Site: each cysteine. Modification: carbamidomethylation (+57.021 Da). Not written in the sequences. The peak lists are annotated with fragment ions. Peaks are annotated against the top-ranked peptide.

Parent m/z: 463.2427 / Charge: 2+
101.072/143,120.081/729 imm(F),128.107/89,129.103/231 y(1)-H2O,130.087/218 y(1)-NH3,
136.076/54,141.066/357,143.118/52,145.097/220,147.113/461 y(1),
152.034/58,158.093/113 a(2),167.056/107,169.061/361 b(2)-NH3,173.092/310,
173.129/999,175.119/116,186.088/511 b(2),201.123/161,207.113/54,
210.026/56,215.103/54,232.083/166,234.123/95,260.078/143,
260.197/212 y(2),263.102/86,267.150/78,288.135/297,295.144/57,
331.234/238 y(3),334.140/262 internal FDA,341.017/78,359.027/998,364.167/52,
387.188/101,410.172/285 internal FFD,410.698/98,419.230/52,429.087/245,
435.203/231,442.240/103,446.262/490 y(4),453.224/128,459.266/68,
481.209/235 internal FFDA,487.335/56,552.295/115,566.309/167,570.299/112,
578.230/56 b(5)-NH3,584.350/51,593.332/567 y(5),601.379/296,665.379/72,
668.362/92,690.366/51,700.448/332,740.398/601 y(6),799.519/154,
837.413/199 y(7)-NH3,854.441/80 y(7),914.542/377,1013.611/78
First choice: ANFFDAIK [99%]
Modified residues: none | Mass error: +0.4 ppm | Explained intensity: 43% | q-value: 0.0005 | Source protein: Activator of Hsp90 ATPase AHSA1-like N-terminal domain-containing protein (Tb10.61.3210, Q388M8) | Species: Trypanosoma brucei | Observed mass: 924.471 Da | Order not fixed by the main ion series: none

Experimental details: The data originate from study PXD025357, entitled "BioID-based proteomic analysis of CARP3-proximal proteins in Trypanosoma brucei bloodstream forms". Taxonomy: Trypanosoma brucei. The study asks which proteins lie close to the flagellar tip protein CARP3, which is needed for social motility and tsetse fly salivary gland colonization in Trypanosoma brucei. Conditions of this sample: material: cells; time: bloodstream form. The proteins were cleaved with trypsin. Instrument | Q Exactive. Processing: isotope clusters collapsed and converted to charge 1; other peaks left as measured.